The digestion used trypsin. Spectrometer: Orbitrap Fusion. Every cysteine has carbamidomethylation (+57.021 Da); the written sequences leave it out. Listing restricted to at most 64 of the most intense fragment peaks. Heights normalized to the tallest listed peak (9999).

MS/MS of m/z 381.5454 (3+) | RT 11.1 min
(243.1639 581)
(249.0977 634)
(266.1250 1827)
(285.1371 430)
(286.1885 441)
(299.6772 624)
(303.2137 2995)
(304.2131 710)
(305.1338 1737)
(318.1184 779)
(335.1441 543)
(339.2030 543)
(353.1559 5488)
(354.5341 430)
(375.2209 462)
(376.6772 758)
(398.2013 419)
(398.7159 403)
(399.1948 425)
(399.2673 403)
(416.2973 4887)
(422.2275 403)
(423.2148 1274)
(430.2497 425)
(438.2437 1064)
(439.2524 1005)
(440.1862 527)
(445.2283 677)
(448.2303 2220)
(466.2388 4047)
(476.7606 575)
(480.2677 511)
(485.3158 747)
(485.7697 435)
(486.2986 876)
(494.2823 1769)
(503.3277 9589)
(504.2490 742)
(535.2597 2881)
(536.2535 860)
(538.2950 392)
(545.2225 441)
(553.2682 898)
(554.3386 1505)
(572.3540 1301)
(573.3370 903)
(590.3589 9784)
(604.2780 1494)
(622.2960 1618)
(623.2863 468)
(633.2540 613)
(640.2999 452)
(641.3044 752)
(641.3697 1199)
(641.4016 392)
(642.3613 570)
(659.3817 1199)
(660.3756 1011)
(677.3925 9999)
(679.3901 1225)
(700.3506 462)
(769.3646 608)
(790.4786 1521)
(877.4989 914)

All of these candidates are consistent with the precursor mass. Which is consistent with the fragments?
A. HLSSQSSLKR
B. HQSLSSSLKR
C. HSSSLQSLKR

B, sequence HQSLSSSLKR. b and y ion matches: 6 for A, 14 for B and 4 for C.

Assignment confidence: confident, 99%
Marked peaks:
m/z 243.1639: y4-H2O^2
m/z 249.0977: b2-NH3
m/z 266.1250: b2
m/z 286.1885: y2-NH3
m/z 303.2137: y2
m/z 335.1441: b3-H2O
m/z 339.2030: y6^2
m/z 353.1559: b3
m/z 399.2673: y3-NH3
m/z 416.2973: y3
m/z 430.2497: y8-H2O^2
m/z 438.2437: a4
m/z 439.2524: y8^2
m/z 448.2303: b4-H2O
m/z 466.2388: b4
m/z 485.3158: y4-H2O
m/z 486.2986: y4-NH3
m/z 494.2823: y9-H2O^2
m/z 503.3277: y4
m/z 535.2597: b5-H2O
m/z 536.2535: b5-NH3
m/z 553.2682: b5
m/z 572.3540: y5-H2O
m/z 573.3370: y5-NH3
m/z 590.3589: y5
m/z 622.2960: b6-H2O
m/z 623.2863: b6-NH3
m/z 640.2999: b6
m/z 659.3817: y6-H2O
m/z 660.3756: y6-NH3
m/z 677.3925: y6
m/z 790.4786: y7
m/z 877.4989: y8